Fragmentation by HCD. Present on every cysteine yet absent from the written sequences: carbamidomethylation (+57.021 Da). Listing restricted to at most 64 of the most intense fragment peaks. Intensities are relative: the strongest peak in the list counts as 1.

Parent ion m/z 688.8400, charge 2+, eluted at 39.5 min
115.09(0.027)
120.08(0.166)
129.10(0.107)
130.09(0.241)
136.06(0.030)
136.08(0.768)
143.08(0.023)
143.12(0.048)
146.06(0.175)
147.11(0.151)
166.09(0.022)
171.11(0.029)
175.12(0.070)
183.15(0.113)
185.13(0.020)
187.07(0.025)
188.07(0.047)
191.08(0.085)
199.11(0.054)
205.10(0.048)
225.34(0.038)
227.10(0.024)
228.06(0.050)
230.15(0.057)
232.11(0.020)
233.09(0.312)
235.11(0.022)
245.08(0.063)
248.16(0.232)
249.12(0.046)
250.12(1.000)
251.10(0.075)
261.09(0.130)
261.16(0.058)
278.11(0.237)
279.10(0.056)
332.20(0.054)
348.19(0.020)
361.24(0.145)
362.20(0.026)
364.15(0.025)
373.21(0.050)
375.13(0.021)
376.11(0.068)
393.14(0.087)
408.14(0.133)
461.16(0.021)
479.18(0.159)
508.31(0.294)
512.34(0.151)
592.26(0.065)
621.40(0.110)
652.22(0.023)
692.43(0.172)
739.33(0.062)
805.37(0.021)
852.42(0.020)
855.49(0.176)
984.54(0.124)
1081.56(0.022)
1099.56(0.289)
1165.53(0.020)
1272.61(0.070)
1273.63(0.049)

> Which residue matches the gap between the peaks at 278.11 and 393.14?
The observed gap, 115.03, agrees with the residue mass of aspartate (D), 115.03.

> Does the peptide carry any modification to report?
No, there is none to report.

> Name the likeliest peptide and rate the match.
NYDEYAIFLTK (0.99)

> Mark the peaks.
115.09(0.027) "n/a"
120.08(0.166) "F immonium"
129.10(0.107) "y(1)-H2O"
130.09(0.241) "y(1)-NH3"
136.06(0.030) "n/a"
136.08(0.768) "Y immonium"
143.08(0.023) "n/a"
143.12(0.048) "n/a"
146.06(0.175) "n/a"
147.11(0.151) "y(1)"
166.09(0.022) "n/a"
171.11(0.029) "n/a"
175.12(0.070) "n/a"
183.15(0.113) "n/a"
185.13(0.020) "int(AI)"
187.07(0.025) "n/a"
188.07(0.047) "n/a"
191.08(0.085) "n/a"
199.11(0.054) "n/a"
205.10(0.048) "n/a"
225.34(0.038) "n/a"
227.10(0.024) "n/a"
228.06(0.050) "n/a"
230.15(0.057) "y(2)-H2O"
232.11(0.020) "n/a"
233.09(0.312) "n/a"
235.11(0.022) "int(YA)"
245.08(0.063) "int(DE)"
248.16(0.232) "y(2)"
249.12(0.046) "n/a"
250.12(1.000) "a(2)"
251.10(0.075) "int(YD-CO)"
261.09(0.130) "b(2)-NH3"
261.16(0.058) "int(IF)"
278.11(0.237) "b(2)"
279.10(0.056) "int(YD)"
332.20(0.054) "int(AIF)"
348.19(0.020) "int(YAI)"
361.24(0.145) "y(3)"
362.20(0.026) "int(FLT)"
364.15(0.025) "int(EYA)"
373.21(0.050) "n/a"
375.13(0.021) "b(3)-H2O"
376.11(0.068) "b(3)-NH3"
393.14(0.087) "b(3)"
408.14(0.133) "int(YDE)"
461.16(0.021) "n/a"
479.18(0.159) "int(DEYA)"
508.31(0.294) "y(4)"
512.34(0.151) "n/a"
592.26(0.065) "n/a"
621.40(0.110) "y(5)"
652.22(0.023) "n/a"
692.43(0.172) "y(6)"
739.33(0.062) "n/a"
805.37(0.021) "n/a"
852.42(0.020) "n/a"
855.49(0.176) "y(7)"
984.54(0.124) "y(8)"
1081.56(0.022) "y(9)-H2O"
1099.56(0.289) "y(9)"
1165.53(0.020) "n/a"
1272.61(0.070) "n/a"
1273.63(0.049) "n/a"

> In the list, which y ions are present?
y1, y2, y3, y4, y5, y6, y7, y8 and y9.

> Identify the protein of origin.
Protein AMBP (AMBP, P02760), residues 126 to 136.

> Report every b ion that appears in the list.
b2 and b3.